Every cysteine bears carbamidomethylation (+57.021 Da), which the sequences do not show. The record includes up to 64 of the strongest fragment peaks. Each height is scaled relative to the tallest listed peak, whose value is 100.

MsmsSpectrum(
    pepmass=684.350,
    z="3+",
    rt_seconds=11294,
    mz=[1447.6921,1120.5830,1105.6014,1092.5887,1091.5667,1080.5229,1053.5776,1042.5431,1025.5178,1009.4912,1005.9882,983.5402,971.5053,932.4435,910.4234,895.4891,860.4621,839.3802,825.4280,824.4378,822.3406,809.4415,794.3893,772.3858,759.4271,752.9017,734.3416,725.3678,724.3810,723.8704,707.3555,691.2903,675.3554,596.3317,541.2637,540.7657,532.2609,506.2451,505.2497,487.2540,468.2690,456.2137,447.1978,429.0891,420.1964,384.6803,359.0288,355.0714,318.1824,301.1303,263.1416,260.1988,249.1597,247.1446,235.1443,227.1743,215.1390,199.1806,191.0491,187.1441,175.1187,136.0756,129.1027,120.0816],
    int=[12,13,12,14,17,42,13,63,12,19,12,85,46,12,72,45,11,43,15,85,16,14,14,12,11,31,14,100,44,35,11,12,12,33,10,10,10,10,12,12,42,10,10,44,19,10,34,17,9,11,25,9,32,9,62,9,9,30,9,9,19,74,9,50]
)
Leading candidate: [Carbamyl]-M[Oxidation]AQHLQAAVAFVEQGHVR, 99%
Theoretical neutral mass: 2050.0167 Da
Observed mass: 2050.028 Da
Fragment matches: y1 (175.12); y4 (468.27); y5 (596.33); y6 (725.37); y7 (824.44); y8 (971.51); y9 (1042.54); y16²⁺ (895.49); b1 (191.05); b6²⁺ (384.68); b7 (839.38); b7²⁺ (420.20); b8 (910.42); b9 (1009.49); b9²⁺ (505.25); b10 (1080.52); b10²⁺ (540.77); y6-H2O (707.36); y9-NH3 (1025.52); b8-NH3²⁺ (447.20); b10-NH3²⁺ (532.26); int. FV (247.14); int. VAF (318.18); immonium F (120.08); b10²⁺+i (541.26)

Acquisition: The origin of the sample is Homo sapiens. The sample: run type: fraction series; strain: HEK293; material: cells; dose: 250 µg peptide; fraction: 04. The digestion used trypsin. Fragmentation = HCD.